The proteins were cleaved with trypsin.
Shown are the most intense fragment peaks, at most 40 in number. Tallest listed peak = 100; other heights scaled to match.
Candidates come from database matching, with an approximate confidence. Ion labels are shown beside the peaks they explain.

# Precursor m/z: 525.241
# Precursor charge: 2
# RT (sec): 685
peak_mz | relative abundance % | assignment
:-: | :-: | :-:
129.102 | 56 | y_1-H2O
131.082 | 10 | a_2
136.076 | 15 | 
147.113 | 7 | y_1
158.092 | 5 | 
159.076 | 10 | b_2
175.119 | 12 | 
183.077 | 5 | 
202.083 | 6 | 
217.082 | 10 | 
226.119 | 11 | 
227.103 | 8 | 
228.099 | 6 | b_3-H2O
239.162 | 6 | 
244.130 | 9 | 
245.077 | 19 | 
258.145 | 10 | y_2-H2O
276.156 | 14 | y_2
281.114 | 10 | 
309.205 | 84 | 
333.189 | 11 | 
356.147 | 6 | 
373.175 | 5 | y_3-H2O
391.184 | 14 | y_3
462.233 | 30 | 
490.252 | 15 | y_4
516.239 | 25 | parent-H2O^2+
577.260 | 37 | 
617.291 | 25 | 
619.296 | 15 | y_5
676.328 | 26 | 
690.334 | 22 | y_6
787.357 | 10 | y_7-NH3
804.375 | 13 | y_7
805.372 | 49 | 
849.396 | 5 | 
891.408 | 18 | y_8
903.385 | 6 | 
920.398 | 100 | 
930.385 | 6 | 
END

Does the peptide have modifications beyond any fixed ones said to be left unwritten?
No.

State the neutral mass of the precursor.
1048.467 Da, the result of (m/z minus 1.00728) times 2.

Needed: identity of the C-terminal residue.
Lysine, K.

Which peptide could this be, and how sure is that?
ASSNAEVDEK
Estimated probability: 99%

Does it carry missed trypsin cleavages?
No missed sites.